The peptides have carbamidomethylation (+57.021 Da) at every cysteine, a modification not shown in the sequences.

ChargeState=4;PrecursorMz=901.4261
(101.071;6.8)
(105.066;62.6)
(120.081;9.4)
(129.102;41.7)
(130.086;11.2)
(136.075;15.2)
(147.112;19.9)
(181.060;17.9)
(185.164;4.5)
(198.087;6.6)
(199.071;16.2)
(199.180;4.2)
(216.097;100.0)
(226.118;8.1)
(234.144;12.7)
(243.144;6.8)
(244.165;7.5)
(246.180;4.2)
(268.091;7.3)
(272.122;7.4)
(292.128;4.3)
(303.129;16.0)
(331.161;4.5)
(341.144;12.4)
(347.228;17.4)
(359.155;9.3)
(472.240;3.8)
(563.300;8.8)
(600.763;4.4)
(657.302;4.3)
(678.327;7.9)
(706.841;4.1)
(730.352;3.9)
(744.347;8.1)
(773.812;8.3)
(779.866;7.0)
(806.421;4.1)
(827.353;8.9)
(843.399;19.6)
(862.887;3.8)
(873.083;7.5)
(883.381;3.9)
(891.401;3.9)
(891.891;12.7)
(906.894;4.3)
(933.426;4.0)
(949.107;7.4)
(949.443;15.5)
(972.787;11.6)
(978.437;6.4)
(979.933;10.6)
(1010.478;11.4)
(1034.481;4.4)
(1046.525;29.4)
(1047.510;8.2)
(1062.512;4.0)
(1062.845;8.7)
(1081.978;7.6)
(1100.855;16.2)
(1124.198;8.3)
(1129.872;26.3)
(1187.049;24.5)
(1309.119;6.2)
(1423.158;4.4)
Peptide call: SQSN[Deamidated]GVLATENKPLGFSFGCSSAQEAQKDTDLSK (85%)
PTMs: deamidation on N4 | Elemental formula: C151H240N42O58S | Explained intensity: 59% | Cleavages seen: 16 of 33 | Observed mass: 3601.675 Da
Explained peaks:
(101.071;6.8) immonium Q
(105.066;62.6) ?
(120.081;9.4) immonium F
(129.102;41.7) y1-H2O
(130.086;11.2) y1-NH3
(136.075;15.2) ?
(147.112;19.9) y1
(181.060;17.9) ?
(185.164;4.5) ?
(198.087;6.6) b2-H2O
(199.071;16.2) b2-NH3
(199.180;4.2) ?
(216.097;100.0) b2
(226.118;8.1) ?
(234.144;12.7) y2
(243.144;6.8) internal NK
(244.165;7.5) ?
(246.180;4.2) ?
(268.091;7.3) ?
(272.122;7.4) internal N[Deamidated]GV
(292.128;4.3) internal GFS
(303.129;16.0) b3
(331.161;4.5) ?
(341.144;12.4) ?
(347.228;17.4) y3
(359.155;9.3) internal SN[Deamidated]GV
(472.240;3.8) ?
(563.300;8.8) y5
(600.763;4.4) ?
(657.302;4.3) ?
(678.327;7.9) y6
(706.841;4.1) ?
(730.352;3.9) ?
(744.347;8.1) ?
(773.812;8.3) ?
(779.866;7.0) ?
(806.421;4.1) y7
(827.353;8.9) ?
(843.399;19.6) ?
(862.887;3.8) y16^2
(873.083;7.5) ?
(883.381;3.9) ?
(891.401;3.9) ?
(891.891;12.7) ?
(906.894;4.3) ?
(933.426;4.0) ?
(949.107;7.4) y26^3
(949.443;15.5) y26^3+i
(972.787;11.6) y27^3
(978.437;6.4) ?
(979.933;10.6) y18^2
(1010.478;11.4) y28^3
(1034.481;4.4) ?
(1046.525;29.4) ?
(1047.510;8.2) ?
(1062.512;4.0) y30^3
(1062.845;8.7) y30^3+i
(1081.978;7.6) y20^2
(1100.855;16.2) y31^3
(1124.198;8.3) ?
(1129.872;26.3) y32^3
(1187.049;24.5) y22^2
(1309.119;6.2) ?
(1423.158;4.4) y26^2

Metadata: organism=Homo sapiens. Conditions of this sample: method: strong cation exchange fractionation; extract: strong cation exchange peptide fraction; fraction: SCX fraction 5. Proteins were proteolysed with trypsin. Precursors were fragmented using HCD.